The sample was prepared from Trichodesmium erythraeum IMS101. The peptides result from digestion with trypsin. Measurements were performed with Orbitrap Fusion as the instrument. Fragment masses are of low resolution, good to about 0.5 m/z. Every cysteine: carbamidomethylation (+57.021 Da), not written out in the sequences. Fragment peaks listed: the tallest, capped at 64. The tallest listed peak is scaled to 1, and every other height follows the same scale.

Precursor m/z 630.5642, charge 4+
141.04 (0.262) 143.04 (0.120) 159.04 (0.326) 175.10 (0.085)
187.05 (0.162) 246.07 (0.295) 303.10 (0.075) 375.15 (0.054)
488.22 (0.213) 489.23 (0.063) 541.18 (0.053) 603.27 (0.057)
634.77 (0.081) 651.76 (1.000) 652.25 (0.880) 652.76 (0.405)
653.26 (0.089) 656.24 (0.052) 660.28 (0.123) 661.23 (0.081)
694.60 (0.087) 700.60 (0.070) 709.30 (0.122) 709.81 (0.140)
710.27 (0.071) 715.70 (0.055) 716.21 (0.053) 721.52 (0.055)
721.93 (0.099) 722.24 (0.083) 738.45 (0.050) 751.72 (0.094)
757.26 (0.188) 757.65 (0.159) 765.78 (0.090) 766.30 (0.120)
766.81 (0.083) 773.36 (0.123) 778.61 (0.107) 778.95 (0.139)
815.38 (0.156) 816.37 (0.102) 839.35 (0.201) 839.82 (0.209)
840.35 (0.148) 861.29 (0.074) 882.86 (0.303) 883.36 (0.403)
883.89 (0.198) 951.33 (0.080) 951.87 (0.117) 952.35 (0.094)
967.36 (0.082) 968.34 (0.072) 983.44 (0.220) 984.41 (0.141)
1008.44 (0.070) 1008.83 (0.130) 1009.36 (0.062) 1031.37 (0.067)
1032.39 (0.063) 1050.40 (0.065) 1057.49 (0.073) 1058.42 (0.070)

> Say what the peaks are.
y1+ +R = 175.10 | y2+ +A = 246.07 | y3+ +E = 375.15 | y4+ +I = 488.22 | y5+ +D = 603.27 | y6+ +G = 660.28 | y7+ +I = 773.36 | y9+ +PL = 983.44 | y11++ +YR = 651.76 | y12++ +D = 709.30 | y13++ +L = 766.30 | y14++ +F = 839.82 | y15++ +S = 883.36 | y16++ +H = 951.87 | y16+++ = 634.77 | y17++ +N = 1008.83 | y18+++ +M(ox) = 721.93 | y20+++ +GI = 778.61 | b2+ +GE = 187.05 | a2+ = 159.04 | y4+ isotope = 489.23 | y9+ isotope = 984.41

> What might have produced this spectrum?
GEGIM(ox)NHSFLDYRPLIGDIEAR
Chance of being right: 0.99

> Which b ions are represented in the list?
b2.

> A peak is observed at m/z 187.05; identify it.
That's b2+ at m/z 187.05, in other words the first 2 residues (GE), charge 1+.